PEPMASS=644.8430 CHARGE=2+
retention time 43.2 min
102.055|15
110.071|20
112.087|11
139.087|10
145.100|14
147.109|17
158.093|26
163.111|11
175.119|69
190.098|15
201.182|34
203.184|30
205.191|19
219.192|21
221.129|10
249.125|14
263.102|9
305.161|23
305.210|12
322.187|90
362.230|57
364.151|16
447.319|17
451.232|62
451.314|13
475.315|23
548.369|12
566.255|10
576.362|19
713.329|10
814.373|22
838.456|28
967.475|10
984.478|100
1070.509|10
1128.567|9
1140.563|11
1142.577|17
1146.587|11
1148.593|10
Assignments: E immonium 102.06; R-NH3 immonium 112.09; y1-NH3 158.09; y1 175.12; TF-CO internal 221.13; TF internal 249.13; FD internal 263.10; y2-NH3 305.16; intact tag 305.21; y2 322.19; b1 362.23; TFD internal 364.15; a2 447.32; y3 451.23; b2 475.32; a3 548.37; y4 566.26; b3 576.36; y5 713.33; y6 814.37; b5 838.46
Best hit: [+304.2054]-GITFDEFR (0.99)
Mods: an iTRAQ 8-plex tag on the N-terminus; Formula: C52[13C]7H89N14[15N]O17; Monoisotopic mass: 1287.6766 Da; Error: -4.0 ppm; Share of listed intensity explained: 59%; Bonds covered: 7 of 7; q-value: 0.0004; Neutral mass: 1287.671 Da; Order not fixed by the main ion series: none

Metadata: Sample organism: Capra hircus. The sample: strain: Anhui white goat; material: ovary; itraq mix: prepubertal and pubertal ovaries. The proteins underwent trypsin digestion. The instrument in this experiment was Q Exactive HF.